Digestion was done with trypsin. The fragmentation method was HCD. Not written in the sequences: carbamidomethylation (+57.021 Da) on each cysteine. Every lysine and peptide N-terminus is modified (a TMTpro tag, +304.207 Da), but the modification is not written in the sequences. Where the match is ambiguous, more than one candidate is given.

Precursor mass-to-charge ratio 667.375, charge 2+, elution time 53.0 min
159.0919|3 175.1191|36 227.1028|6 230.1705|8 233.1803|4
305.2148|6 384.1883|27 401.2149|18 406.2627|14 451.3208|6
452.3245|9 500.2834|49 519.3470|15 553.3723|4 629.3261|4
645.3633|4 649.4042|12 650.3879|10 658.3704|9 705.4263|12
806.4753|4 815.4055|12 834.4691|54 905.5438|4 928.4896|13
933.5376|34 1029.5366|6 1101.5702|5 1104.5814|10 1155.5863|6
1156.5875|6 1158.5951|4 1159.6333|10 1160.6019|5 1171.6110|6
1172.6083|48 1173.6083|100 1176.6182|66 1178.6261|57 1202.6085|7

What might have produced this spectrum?
#1 TIWEVPER (secure, 99%)

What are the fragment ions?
{"159.0919": "imm(W)", "175.1191": "y1", "227.1028": "int(PE)", "305.2148": "tag ion", "384.1883": "y3-NH3", "401.2149": "y3", "406.2627": "b1", "500.2834": "y4", "519.3470": "b2", "629.3261": "y5", "658.3704": "precursor-H2O^2+", "705.4263": "b3", "806.4753": "a4", "815.4055": "y6", "834.4691": "b4", "905.5438": "a5", "928.4896": "y7", "933.5376": "b5", "1159.6333": "b7"}

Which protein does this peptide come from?
Mitogen-activated protein kinase 14 (Mapk14, P47811), residues 16 to 23.

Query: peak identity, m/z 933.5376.
The annotation at m/z 933.5376 is b5, which stands for the first 5 residues (TIWEV), charge 1+.